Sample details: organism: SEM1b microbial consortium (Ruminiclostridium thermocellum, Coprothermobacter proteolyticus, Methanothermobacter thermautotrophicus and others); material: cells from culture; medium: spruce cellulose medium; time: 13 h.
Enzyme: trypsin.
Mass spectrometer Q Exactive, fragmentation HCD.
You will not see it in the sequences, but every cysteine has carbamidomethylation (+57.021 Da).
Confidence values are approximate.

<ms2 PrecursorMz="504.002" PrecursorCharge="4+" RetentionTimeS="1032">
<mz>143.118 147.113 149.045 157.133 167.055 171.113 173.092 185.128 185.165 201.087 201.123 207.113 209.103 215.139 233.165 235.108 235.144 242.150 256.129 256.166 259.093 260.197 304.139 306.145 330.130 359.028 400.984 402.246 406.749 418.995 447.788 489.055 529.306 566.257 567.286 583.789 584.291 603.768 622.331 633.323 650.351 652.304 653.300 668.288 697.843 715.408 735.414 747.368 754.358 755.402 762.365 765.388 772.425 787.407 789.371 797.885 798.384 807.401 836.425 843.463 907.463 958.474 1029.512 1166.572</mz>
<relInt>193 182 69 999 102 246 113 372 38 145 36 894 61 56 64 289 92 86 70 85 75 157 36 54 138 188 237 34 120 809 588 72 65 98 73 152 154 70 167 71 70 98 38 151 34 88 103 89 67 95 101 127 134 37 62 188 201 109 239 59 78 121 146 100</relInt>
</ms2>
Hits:
- AIAYAEQ[+0.9840]VHAGNHFNELK	90%
Mods: deamidation on Q7; Elemental formula: C90H133N25O28; Taxon: Acetivibrio thermocellus; Measured neutral mass: 2011.979 Da; Residues the ladder does not order: A1-I2, G11-N12, F14-E16
Peak identities: 147.11 (y1), 157.13 (a2), 185.13 (b2), 256.17 (b3), 260.20 (y2), 306.15 (internal AYA), 330.13 (internal AEQ[+0.9840]), 583.79 (y10 2+), 584.29 (y10 2+ M+1), 633.32 (y11 2+), 650.35 (y5), 697.84 (y12 2+), 762.37 (y13 2+), 787.41 (y6), 789.37 (y14-NH3 2+), 797.89 (y14 2+), 798.38 (y14 2+ M+1), 958.47 (y8), 1029.51 (y9), 1166.57 (y10)